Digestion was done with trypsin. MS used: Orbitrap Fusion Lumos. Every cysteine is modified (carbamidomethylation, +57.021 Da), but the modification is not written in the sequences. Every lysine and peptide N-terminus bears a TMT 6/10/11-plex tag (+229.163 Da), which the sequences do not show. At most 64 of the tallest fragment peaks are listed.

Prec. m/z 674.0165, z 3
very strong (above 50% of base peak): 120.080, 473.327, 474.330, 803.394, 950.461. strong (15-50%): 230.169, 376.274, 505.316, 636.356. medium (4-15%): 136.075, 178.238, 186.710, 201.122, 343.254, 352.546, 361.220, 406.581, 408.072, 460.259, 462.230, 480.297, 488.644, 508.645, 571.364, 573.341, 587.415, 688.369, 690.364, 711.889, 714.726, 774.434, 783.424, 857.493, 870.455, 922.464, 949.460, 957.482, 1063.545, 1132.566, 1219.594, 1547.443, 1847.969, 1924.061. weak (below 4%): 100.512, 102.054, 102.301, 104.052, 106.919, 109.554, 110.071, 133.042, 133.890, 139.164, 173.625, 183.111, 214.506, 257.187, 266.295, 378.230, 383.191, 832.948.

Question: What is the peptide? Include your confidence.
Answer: TEIDDFLSSFMEK [99%]

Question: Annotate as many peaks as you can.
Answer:
376.274 → y1
505.316 → y2
636.356 → y3
783.424 → y4
870.455 → y5
957.482 → y6
460.259 → b2
573.341 → b3
688.369 → b4
803.394 → b5
950.461 → b6
1063.545 → b7
1132.566 → b8-H2O
1219.594 → b9-H2O
922.464 → a6
183.111 → internal LS-H2O
201.122 → internal LS
102.054 → immonium E
104.052 → immonium M
120.080 → immonium F
230.169 → cleaved tag

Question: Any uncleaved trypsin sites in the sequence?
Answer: No.